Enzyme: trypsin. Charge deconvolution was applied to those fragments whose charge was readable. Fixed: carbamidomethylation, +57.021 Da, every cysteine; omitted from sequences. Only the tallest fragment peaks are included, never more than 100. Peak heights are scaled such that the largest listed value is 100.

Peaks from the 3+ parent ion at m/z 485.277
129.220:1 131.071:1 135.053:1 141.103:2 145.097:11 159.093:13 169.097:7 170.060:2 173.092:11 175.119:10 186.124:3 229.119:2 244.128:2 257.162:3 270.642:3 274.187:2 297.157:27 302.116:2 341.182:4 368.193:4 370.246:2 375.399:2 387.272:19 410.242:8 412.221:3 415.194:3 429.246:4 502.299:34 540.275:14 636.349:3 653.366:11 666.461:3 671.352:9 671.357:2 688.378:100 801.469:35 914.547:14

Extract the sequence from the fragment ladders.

The neutral mass of the precursor (m/z 485.277, 3+) is 1452.809 Da.

y series, read from the C-terminus, beginning at water plus a proton (19.018):
y1 175.119: +156.101 = R
y2 274.187: +99.068 = V
y3 387.272: +113.085 = L/I
y4 502.299: +115.027 = D
y5 688.378: +186.079 = W
y6 801.469: +113.091 = L/I
y7 914.547: +113.078 = L/I
What remains between the final y ion and the whole peptide (MH+)? 539.27 = a gap that this step does not resolve

b fragments, read from the N-terminus, starting with one proton (1.007):
b2 173.092: +172.085 = perhaps A + T (order unknown)
b3 244.128: +71.036 = A
b4 341.182: +97.054 = P
b5 412.221: +71.039 = A
b6 540.275: +128.054 = Q
b7 653.366: +113.091 = L/I

What the steps support is [172.085]APAQLLWDLVR; they leave the rest open. Leu and Ile weigh the same, so both are written L.

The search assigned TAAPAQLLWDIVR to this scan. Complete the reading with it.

Gap 172.085 -> TA (172.085)
Total: 1452.809 Da calculated, 1452.809 Da from the precursor.

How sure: 99%
Annotation:
175.119	y(1)
274.187	y(2)
387.272	y(3)
502.299	y(4)
688.378	y(5)
801.469	y(6)
914.547	y(7)
173.092	b(2)
244.128	b(3)
341.182	b(4)
412.221	b(5)
540.275	b(6)
653.366	b(7)
257.162	y(2)-NH3
370.246	y(3)-NH3
671.352	y(5)-NH3
145.097	a(2)
141.103	internal-AP-CO
169.097	internal-AP
229.119	internal-DI
297.157	internal-PAQ
302.116	internal-WD
368.193	internal-APAQ
410.242	internal-PAQL
159.093	imm W